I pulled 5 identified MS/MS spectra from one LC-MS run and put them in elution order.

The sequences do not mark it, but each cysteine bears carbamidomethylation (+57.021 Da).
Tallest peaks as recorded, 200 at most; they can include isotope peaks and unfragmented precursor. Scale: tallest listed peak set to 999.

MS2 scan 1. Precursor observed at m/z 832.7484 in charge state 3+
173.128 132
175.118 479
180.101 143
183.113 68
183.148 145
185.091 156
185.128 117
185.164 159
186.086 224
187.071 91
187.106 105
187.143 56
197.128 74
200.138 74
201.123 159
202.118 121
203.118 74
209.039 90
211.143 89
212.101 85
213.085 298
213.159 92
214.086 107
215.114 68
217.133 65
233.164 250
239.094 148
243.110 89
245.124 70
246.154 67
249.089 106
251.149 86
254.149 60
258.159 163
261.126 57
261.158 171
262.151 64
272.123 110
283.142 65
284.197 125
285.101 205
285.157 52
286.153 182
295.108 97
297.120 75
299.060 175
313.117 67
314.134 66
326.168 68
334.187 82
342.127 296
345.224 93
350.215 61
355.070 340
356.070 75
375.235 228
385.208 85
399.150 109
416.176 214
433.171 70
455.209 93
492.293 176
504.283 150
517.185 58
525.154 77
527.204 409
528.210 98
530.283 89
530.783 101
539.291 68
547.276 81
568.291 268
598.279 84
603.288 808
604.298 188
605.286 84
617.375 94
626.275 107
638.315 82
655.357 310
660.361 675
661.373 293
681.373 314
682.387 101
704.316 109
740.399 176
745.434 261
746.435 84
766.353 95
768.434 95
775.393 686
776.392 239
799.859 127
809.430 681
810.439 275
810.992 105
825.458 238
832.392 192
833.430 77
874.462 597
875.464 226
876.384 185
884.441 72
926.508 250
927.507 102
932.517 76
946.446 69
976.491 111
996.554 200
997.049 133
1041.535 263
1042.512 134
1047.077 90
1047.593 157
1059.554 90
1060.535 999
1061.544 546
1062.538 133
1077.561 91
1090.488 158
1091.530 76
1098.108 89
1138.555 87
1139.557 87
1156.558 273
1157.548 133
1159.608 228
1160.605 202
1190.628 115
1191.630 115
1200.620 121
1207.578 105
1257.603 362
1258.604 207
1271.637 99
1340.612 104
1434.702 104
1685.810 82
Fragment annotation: 175.118 y1 +R; 262.151 y2 +S; 375.235 y3 +I; 504.283 y4 +E; 660.361 y6 +GV; 775.393 y7 +D; 874.462 y8 +V; 1060.535 y9 +W; 1159.608 y10 +V; 1685.810 y15; 285.101 b2 +HM(+15.99); 455.209 b4 +IG; 568.291 b5 +L; 681.373 b6 +L; 809.430 b7 +Q; 1207.578 b11; 1434.702 b13 +QV; 946.446 b17++; 245.124 y2-NH3; 334.187 b3-CH4SO; 617.375 b6-CH4SO; 745.434 b7-CH4SO; 1271.637 b12-CH4SO; 272.123 int VDG; 284.197 int IGL; 285.157 int GQV; 342.127 int PDE; 399.150 int PDEG; 626.275 int PDEGQV; 746.435 b7-CH4SO isotope; 776.392 y7 isotope; 810.439 b7 isotope; 875.464 y8 isotope; 1061.544 y9 isotope; 1160.605 y10 isotope
Hits:
- HM(+15.99)IGLLQPDEGQVWVDGVEISR isolated at M+2 (confidence 98%)
Bonds covered: 16 of 21
Protein: Toluene transporter subunit: ATP-binding component of ABC superfamily (yrbF, A0A0K2G874)
Observed mass: 2495.223 Da (M+2 peak)

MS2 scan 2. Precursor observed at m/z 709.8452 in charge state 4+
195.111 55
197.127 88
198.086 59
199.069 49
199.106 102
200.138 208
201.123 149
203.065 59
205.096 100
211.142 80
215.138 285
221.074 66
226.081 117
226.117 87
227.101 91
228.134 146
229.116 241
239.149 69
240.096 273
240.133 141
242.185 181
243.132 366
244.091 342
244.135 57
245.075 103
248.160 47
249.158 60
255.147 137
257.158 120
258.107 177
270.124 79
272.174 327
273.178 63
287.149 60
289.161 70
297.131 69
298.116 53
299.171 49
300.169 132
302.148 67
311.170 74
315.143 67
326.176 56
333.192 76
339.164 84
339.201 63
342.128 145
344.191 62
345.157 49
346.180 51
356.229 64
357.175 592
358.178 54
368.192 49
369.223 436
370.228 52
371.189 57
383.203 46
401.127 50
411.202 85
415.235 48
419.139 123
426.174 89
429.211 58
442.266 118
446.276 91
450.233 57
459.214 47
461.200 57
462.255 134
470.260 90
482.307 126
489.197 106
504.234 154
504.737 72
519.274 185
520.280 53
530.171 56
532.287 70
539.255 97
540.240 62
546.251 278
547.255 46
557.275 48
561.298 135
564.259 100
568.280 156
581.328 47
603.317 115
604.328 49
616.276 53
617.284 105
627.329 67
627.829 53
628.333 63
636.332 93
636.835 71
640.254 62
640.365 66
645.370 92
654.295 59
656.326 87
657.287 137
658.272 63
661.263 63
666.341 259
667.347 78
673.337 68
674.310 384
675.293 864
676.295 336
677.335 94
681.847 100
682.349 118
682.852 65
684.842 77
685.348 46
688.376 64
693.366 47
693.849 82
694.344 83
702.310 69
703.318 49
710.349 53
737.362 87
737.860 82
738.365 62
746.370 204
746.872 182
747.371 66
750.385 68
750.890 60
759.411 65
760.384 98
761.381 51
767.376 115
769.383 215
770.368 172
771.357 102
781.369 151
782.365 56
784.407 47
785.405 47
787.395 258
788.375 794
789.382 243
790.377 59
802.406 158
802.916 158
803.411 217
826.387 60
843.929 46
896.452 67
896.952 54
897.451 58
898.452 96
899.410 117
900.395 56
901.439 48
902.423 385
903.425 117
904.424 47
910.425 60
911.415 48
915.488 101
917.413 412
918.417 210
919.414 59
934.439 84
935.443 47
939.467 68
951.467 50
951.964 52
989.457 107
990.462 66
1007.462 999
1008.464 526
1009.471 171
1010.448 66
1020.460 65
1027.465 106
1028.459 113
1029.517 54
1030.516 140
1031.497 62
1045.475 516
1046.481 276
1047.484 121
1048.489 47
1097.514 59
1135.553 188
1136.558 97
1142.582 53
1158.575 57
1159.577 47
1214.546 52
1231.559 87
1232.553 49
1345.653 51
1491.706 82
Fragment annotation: 221.074 y2 +DS; 462.255 y4 +KL; 519.274 y5 +G; 666.341 y6 +F; 781.369 y7 +D; 910.425 y8 +E; 1007.462 y9 +P; 504.234 y9++; 1135.553 y10 +K; 568.280 y10++; 681.847 y12++ +NL; 1491.706 y13 +E; 746.370 y13++; 257.158 b2 +KQ; 344.191 b3 +S; 546.251 b5 +SD; 675.293 b6 +E; 788.375 b7 +L; 917.413 b8 +E; 459.214 b8++; 1045.475 b9 +Q; 1231.559 b10 +W; 616.276 b10++; 203.065 y2-H2O; 989.457 y9-H2O; 1345.653 y12-NH3; 673.337 y12-NH3++; 737.362 y13-H2O++; 951.467 y16-NH3++; 239.149 b2-H2O; 240.133 b2-NH3; 326.176 b3-H2O; 657.287 b6-H2O; 658.272 b6-NH3; 770.368 b7-H2O; 771.357 b7-NH3; 899.410 b8-H2O; 900.395 b8-NH3; 1027.465 b9-H2O; 1028.459 b9-NH3; 1214.546 b10-NH3; 760.384 a7; 199.106 int PE-CO; 200.138 int NL-CO; 201.123 int LD-CO; 205.096 int FG; 215.138 int EL-CO; 226.081 int EN-H2O; 227.101 int PE; 228.134 int NL; 229.116 int LD; 240.096 int EQ-H2O; 242.185 int LK; 243.132 int EL; 244.091 int EN; 245.075 int DE; 258.107 int EQ; 272.174 int WL-CO; 287.149 int QW-CO; 300.169 int WL; 315.143 int QW; 333.192 int FGK; 339.164 int LEN-H2O; 342.128 int PED; 356.229 int NLK; 357.175 int LEN; 371.189 int LEQ; 411.202 int WLE-H2O; 419.139 int SSDE; 429.211 int WLE; 446.276 int FGKL; 470.260 int LENL; 489.197 int PEDF; 674.310 int PEDFGK; 244.135 int EL isotope; 273.178 int WL-CO isotope; 358.178 int LEN isotope; 504.737 y9++ isotope; 520.280 y5 isotope; 547.255 b5 isotope; 667.347 y6 isotope; 676.295 b6 isotope; 682.349 y12++ isotope; 682.852 y12++ 2nd isotope; 737.860 y13-H2O++ isotope; 738.365 y13-H2O++ 2nd isotope; 746.872 y13++ isotope; 747.371 y13++ 2nd isotope; 761.381 a7 isotope; 789.382 b7 isotope; 918.417 b8 isotope; 919.414 b8 2nd isotope; 951.964 y16-NH3++ isotope; 990.462 y9-H2O isotope; 1008.464 y9 isotope; 1009.471 y9 2nd isotope; 1046.481 b9 isotope; 1047.484 b9 2nd isotope; 1048.489 b9 3rd isotope; 1136.558 y10 isotope; 1232.553 b10 isotope
Hits:
- KQSSDELEQWLENLKPEDFGKLDS isolated at M+1 (confidence 99%)
Bonds covered: 18 of 23
Protein: BFN domain-containing protein (NITMOv2_1764, A0A0K2GBD7)
Observed mass: 2835.352 Da (M+1 peak)

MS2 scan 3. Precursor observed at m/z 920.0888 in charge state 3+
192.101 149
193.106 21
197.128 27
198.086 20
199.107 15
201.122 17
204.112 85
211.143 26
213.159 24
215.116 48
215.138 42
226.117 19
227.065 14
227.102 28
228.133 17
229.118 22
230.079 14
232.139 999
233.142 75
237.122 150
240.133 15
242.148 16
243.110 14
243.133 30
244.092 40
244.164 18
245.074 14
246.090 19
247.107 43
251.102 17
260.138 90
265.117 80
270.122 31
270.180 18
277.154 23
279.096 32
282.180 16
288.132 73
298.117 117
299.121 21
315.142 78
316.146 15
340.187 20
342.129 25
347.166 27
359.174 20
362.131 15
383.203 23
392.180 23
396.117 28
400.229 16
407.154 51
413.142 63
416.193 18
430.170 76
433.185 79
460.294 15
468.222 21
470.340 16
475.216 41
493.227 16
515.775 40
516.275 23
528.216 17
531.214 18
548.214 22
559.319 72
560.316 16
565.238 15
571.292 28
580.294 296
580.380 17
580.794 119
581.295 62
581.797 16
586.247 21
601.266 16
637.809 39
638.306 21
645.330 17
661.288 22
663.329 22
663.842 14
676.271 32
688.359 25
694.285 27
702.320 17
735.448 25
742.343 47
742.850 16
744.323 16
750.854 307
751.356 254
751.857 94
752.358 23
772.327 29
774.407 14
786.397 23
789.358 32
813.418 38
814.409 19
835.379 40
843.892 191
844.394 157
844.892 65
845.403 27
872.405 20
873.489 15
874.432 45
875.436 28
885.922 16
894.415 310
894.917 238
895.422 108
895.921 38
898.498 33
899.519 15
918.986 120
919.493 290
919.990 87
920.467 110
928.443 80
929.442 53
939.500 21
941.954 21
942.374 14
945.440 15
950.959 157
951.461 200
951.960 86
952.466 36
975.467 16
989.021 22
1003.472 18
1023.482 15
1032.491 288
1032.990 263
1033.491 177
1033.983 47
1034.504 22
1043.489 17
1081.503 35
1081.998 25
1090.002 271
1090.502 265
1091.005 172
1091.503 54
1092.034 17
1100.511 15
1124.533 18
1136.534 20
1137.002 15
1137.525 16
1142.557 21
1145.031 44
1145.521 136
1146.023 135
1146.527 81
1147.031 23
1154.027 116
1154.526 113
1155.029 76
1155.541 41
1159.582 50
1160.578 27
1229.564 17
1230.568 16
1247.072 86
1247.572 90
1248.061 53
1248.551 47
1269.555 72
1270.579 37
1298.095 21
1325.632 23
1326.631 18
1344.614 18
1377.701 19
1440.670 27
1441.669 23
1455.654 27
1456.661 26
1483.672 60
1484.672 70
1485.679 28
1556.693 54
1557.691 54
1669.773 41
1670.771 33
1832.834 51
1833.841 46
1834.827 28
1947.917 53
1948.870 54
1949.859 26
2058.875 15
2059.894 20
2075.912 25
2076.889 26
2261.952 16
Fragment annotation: 232.139 y2 +GR; 347.166 y3 +D; 559.319 y5 +VI; 688.359 y6 +E; 874.432 y7 +W; 515.775 y8++ +R; 1159.582 y9 +E; 580.294 y9++; 637.809 y10++ +D; 750.854 y12++ +PE; 843.892 y13++ +W; 894.415 y14++ +T; 950.959 y15++ +L; 1032.491 y16++ +Y; 1090.002 y17++ +D; 1154.027 y18++ +Q; 1247.072 y19++ +W; 265.117 b2 +YT; 694.285 b5 +WQD; 1142.557 y9-NH3; 571.292 y9-H2O++; 742.343 y12-NH3++; 835.379 y13-NH3++; 941.954 y15-H2O++; 1023.482 y16-H2O++; 1145.031 y18-H2O++; 1145.521 y18-NH3++; 247.107 b2-H2O; 433.185 b3-H2O; 676.271 b5-H2O; 237.122 a2; 197.128 int LT-H2O; 199.107 int PE-CO; 201.122 int EV-CO; 213.159 int VI; 215.138 int LT; 227.065 int ED-H2O; 227.102 int PE; 229.118 int EV; 244.092 int QD; 245.074 int ED; 251.102 int DY-CO; 260.138 int TW-CO; 270.122 int TW-H2O; 277.154 int YL; 279.096 int DY; 288.132 int TW; 315.142 int WQ; 342.129 int PED; 392.180 int DYL; 407.154 int QDY; 416.193 int TWQ; 430.170 int WQD; 493.227 int DYLT; 531.214 int TWQD; 601.266 int ERWE; 233.142 y2 isotope; 316.146 int WQ isotope; 516.275 y8++ isotope; 580.794 y9++ isotope; 581.295 y9++ 2nd isotope; 581.797 y9++ 3rd isotope; 638.306 y10++ isotope; 742.850 y12-NH3++ isotope; 751.356 y12++ isotope; 751.857 y12++ 2nd isotope; 752.358 y12++ 3rd isotope; 844.394 y13++ isotope; 844.892 y13++ 2nd isotope; 875.436 y7 isotope; 894.917 y14++ isotope; 895.422 y14++ 2nd isotope; 895.921 y14++ 3rd isotope; 951.461 y15++ isotope; 951.960 y15++ 2nd isotope; 952.466 y15++ 3rd isotope; 1032.990 y16++ isotope; 1033.491 y16++ 2nd isotope; 1090.502 y17++ isotope; 1091.005 y17++ 2nd isotope; 1091.503 y17++ 3rd isotope; 1146.023 y18-NH3++ isotope; 1146.527 y18-NH3++ 2nd isotope; 1147.031 y18-NH3++ 3rd isotope; 1154.526 y18++ isotope; 1155.029 y18++ 2nd isotope; 1160.578 y9 isotope; 1247.572 y19++ isotope
Hits:
- YTWQDYLTWPEDERWEVIDGR isolated at M+1 (confidence 99%)
Bonds covered: 16 of 20
Protein: Putative restriction endonuclease domain-containing protein (NITMOv2_3523, A0A0K2GG39)
Observed mass: 2757.245 Da (M+1 peak)

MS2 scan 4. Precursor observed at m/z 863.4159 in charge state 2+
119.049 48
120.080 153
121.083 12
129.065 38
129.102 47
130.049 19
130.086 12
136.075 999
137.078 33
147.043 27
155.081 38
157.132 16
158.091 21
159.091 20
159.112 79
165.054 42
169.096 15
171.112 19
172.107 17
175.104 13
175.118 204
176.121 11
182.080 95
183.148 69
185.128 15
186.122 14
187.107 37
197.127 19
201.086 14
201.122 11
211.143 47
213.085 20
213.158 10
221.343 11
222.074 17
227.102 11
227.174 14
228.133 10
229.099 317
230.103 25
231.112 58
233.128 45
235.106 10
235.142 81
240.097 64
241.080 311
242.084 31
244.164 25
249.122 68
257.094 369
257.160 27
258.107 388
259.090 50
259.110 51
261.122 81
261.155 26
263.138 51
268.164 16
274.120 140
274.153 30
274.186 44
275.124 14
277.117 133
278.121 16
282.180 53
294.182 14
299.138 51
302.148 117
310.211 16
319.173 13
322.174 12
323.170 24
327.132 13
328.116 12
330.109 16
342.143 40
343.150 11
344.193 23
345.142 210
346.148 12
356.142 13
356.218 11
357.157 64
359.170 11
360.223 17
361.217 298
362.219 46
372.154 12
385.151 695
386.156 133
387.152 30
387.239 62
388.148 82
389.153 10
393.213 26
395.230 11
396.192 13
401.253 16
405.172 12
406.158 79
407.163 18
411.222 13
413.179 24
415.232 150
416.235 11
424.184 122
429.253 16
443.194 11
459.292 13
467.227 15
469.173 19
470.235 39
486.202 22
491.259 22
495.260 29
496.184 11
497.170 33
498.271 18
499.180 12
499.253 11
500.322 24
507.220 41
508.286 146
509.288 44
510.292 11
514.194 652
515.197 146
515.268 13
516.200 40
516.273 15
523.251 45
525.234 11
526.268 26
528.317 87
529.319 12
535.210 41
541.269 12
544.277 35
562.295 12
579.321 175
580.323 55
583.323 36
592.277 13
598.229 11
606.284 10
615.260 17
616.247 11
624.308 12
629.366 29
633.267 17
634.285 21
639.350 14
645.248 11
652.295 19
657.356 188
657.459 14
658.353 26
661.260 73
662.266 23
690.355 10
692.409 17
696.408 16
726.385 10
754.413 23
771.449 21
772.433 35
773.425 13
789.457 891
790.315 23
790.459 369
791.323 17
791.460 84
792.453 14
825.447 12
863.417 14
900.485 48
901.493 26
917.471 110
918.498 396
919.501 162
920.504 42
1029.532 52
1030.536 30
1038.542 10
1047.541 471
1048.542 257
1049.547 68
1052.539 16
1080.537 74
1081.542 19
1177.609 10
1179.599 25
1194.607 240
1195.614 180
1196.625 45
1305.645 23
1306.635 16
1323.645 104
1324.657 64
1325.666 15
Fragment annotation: 175.118 y1 +R; 274.186 y2 +V; 361.217 y3 +S; 508.286 y4 +F; 579.321 y5 +A; 692.409 y6 +I; 789.457 y7 +P; 395.230 y7++; 918.498 y8 +E; 1047.541 y9 +E; 1194.607 y10 +F; 1323.645 y11 +E; 274.120 b2 +CL; 158.091 y1-NH3; 257.160 y2-NH3; 344.193 y3-NH3; 491.259 y4-NH3; 562.295 y5-NH3; 771.449 y7-H2O; 772.433 y7-NH3; 900.485 y8-H2O; 1029.532 y9-H2O; 515.268 y9-H2O++; 1305.645 y11-H2O; 385.151 b3-NH3; 514.194 b4-NH3; 661.260 b5-NH3; 157.132 int IA-CO; 159.112 int SV-CO; 169.096 int SV-H2O; 183.148 int PI-CO; 185.128 int IA; 187.107 int SV; 211.143 int PI; 227.102 int EP; 235.106 int FS; 240.097 int QE-H2O; 241.080 int EE-H2O; 249.122 int EF-CO; 258.107 int QE; 259.090 int EE; 277.117 int EF; 282.180 int PIA; 356.142 int EEP; 388.148 int EFE-H2O; 405.172 int QEF; 406.158 int EFE; 411.222 int EPIA; 120.080 immonium F; 121.083 immonium F isotope; 176.121 y1 isotope; 242.084 int EE-H2O isotope; 259.110 int QE isotope; 275.124 b2 isotope; 278.121 int EF isotope; 362.219 y3 isotope; 386.156 b3-NH3 isotope; 389.153 int EFE-H2O isotope; 407.163 int EFE isotope; 509.288 y4 isotope; 510.292 y4 2nd isotope; 515.197 b4-NH3 isotope; 516.200 b4-NH3 2nd isotope; 580.323 y5 isotope; 662.266 b5-NH3 isotope; 790.459 y7 isotope; 791.460 y7 2nd isotope; 901.493 y8-H2O isotope; 919.501 y8 isotope; 920.504 y8 2nd isotope; 1030.536 y9-H2O isotope; 1048.542 y9 isotope; 1049.547 y9 2nd isotope; 1195.614 y10 isotope; 1196.625 y10 2nd isotope; 1324.657 y11 isotope; 1325.666 y11 2nd isotope
Hits:
- CLQEFEEPIAFSVR isolated at M+1 (confidence 99%)
Bonds covered: 12 of 13
Protein: DUF177 domain-containing protein (NITMOv2_0654, A0A0K2G832)
Observed mass: 1724.817 Da (M+1 peak)

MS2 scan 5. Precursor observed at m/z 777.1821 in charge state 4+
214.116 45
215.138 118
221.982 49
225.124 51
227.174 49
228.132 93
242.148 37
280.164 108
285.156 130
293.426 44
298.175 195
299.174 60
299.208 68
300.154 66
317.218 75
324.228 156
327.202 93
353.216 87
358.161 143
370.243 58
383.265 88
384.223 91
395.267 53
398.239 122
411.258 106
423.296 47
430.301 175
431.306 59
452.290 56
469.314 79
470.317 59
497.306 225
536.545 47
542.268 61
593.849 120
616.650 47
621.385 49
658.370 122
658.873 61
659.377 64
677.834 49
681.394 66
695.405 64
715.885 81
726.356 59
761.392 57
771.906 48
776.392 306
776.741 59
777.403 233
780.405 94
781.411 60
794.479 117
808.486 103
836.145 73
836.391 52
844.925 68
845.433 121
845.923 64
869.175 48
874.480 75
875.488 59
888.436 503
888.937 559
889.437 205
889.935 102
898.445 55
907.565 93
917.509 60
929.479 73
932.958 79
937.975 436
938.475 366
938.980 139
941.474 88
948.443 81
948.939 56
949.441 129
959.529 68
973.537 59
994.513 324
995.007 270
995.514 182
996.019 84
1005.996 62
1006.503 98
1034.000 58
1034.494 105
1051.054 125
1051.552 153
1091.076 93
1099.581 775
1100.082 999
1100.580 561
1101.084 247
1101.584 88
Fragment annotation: 917.509 y8; 593.849 y10++ +IR; 658.370 y11++ +E; 715.885 y12++ +D; 780.405 y13++ +E; 844.925 y14++ +E; 888.436 y15++ +S; 937.975 y16++ +V; 994.513 y17++ +L; 1051.054 y18++ +L; 1099.581 y19++ +P; 228.132 b3 +LGG; 327.202 b4 +V; 398.239 b5 +A; 497.306 b6 +V; 681.394 b8 +PS; 794.479 b9 +L; 907.565 b10 +I; 771.906 y13-NH3++; 929.479 y16-NH3++; 1091.076 y19-NH3++; 299.208 a4; 370.243 a5; 469.314 a6; 214.116 int GGV; 227.174 int LI; 280.164 int PSL-H2O; 285.156 int GGVA; 298.175 int PSL; 324.228 int LIP; 358.161 int DEI; 411.258 int PSLI; 423.296 int PLLV; 658.873 y11++ isotope; 659.377 y11++ 2nd isotope; 845.433 y14++ isotope; 888.937 y15++ isotope; 889.437 y15++ 2nd isotope; 889.935 y15++ 3rd isotope; 938.475 y16++ isotope; 938.980 y16++ 2nd isotope; 995.007 y17++ isotope; 995.514 y17++ 2nd isotope; 996.019 y17++ 3rd isotope; 1051.552 y18++ isotope; 1100.082 y19++ isotope; 1100.580 y19++ 2nd isotope; 1101.084 y19++ 3rd isotope
Hits:
- LGGVAVPSLIPLLVSEEDEIRQSATEIIR isolated at M+1 (confidence 99%)
Bonds covered: 17 of 28
Protein: HEAT repeat domain-containing protein (NITMOv2_4495, A0A0K2GJ17)
Observed mass: 3104.699 Da (M+1 peak)

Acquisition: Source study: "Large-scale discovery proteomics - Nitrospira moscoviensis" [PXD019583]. Species of origin: Nitrospira moscoviensis. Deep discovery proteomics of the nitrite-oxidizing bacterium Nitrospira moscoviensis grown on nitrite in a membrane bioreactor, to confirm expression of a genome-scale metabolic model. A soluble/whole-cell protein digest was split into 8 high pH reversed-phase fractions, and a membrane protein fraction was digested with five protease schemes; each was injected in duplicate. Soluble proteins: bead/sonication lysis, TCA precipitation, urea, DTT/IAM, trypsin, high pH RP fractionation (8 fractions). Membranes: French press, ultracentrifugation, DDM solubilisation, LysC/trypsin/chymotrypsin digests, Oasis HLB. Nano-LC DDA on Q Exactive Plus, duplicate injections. Conditions of this sample: run type: fraction series; strain: M-1; genome: NZ_CP011801.1; material: cells; medium: NOB mineral salts medium with nitrite; setting: membrane bioreactor, steady state; extract: soluble protein fraction, high pH reversed-phase fractionated; fraction: high pH fraction 6. Enzymatic digestion was performed using trypsin.